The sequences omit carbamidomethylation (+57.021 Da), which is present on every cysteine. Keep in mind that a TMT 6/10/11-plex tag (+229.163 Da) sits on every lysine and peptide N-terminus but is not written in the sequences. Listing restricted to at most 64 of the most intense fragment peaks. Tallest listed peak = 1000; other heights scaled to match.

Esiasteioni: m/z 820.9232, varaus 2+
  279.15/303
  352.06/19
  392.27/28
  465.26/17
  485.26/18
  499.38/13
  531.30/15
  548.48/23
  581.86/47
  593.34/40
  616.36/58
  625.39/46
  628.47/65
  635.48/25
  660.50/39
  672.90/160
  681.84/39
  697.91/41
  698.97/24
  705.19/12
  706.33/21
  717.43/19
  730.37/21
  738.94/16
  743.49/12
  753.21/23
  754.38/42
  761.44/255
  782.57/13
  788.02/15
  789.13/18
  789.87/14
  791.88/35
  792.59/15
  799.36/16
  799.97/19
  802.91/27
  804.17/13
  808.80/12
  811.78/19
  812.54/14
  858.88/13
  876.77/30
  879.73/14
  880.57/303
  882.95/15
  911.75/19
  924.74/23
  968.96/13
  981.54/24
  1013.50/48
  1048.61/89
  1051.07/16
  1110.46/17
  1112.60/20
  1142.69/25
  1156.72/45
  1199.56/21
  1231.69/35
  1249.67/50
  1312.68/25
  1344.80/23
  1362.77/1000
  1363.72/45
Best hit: TSLEGYPAGGSLPY, near certain, 99%
Error: +1.3 ppm
Protein match: Tyrosyl-DNA phosphodiesterase 1 (TDP1, Q9NUW8)
Taxon: Homo sapiens
Cleavage: one end was not made by the enzyme
Stretches of unproven order: T1-E4, G5-Y6, P7-A8, G9-S11, P13-Y14
Peak labels: {"279.15": "y2", "392.27": "y3", "593.34": "y6", "761.44": "y8", "981.54": "y10", "660.50": "b4", "880.57": "b6", "1048.61": "b8", "1249.67": "b11", "1362.77": "b12", "1231.69": "b11-H2O", "1344.80": "b12-H2O", "1363.72": "b12 iso1"}

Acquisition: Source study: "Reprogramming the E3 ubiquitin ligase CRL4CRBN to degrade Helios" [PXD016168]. In terms of species, the sample is from Homo sapiens. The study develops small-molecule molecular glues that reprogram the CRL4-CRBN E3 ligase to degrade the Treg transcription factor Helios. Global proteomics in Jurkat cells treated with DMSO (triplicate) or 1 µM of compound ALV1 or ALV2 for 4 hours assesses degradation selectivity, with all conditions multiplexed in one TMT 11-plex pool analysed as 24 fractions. Conditions of this sample: run type: fraction series; strain: Jurkat; material: cells; health: T-cell acute lymphoblastic leukemia cell line; time: 4 hours; tmt channels: vehicle (DMSO) x3, ALV1 1 µM, ALV2 1 µM; fraction: 14. Cleavage enzyme: trypsin. Measured on Orbitrap Fusion Lumos (CID). Low-resolution MS/MS; allow 0.5 m/z on fragment masses.